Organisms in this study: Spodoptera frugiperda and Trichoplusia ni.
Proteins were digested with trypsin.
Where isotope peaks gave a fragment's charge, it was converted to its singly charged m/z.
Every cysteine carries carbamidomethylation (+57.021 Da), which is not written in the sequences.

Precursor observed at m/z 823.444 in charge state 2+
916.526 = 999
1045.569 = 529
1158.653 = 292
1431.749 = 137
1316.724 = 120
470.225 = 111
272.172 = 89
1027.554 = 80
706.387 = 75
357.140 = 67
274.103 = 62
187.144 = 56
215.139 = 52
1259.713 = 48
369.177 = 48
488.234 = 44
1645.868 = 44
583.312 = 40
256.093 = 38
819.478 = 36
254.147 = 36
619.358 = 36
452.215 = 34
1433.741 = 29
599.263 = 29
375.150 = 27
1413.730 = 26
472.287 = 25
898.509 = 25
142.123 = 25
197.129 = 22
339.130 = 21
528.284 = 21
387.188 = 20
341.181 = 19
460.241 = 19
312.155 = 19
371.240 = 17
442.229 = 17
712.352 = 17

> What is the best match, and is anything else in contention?
#1 LTN[Deamidated]GTIEPLSFTVPR | 0.99

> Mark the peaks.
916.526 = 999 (y_8)
1045.569 = 529 (y_9)
1158.653 = 292 (y_10)
1431.749 = 137 (y_13)
1316.724 = 120 (y_12)
470.225 = 111 (b_5-H2O)
272.172 = 89 (y_2)
1027.554 = 80 (y_9-H2O)
706.387 = 75 (y_6)
357.140 = 67 (n/a)
274.103 = 62 (int TN[Deamidated]G)
187.144 = 56 (a_2)
215.139 = 52 (b_2)
1259.713 = 48 (n/a)
369.177 = 48 (b_4-H2O)
488.234 = 44 (b_5)
1645.868 = 44 (n/a)
583.312 = 40 (b_6-H2O)
256.093 = 38 (int TN[Deamidated]G-H2O)
819.478 = 36 (y_7)
254.147 = 36 (n/a)
619.358 = 36 (y_5)
452.215 = 34 (n/a)
1433.741 = 29 (n/a)
599.263 = 29 (n/a)
375.150 = 27 (int TN[Deamidated]GT)
1413.730 = 26 (y_13-H2O)
472.287 = 25 (y_4)
898.509 = 25 (y_8-H2O)
142.123 = 25 (n/a)
197.129 = 22 (b_2-H2O)
339.130 = 21 (n/a)
528.284 = 21 (n/a)
387.188 = 20 (b_4)
341.181 = 19 (n/a)
460.241 = 19 (a_5)
312.155 = 19 (b_3-H2O)
371.240 = 17 (y_3)
442.229 = 17 (n/a)
712.352 = 17 (b_7-H2O)

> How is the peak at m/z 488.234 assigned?
Ion b_5 is the peak at m/z 488.234: the first 5 residues (LTNGT), charge 1+.

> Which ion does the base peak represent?
The peak at m/z 916.526 is y_8: the last 8 residues (PLSFTVPR), charge 1+.

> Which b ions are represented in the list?
b2, b4 and b5.

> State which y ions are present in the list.
y2, y3, y4, y5, y6, y7, y8, y9, y10, y12 and y13.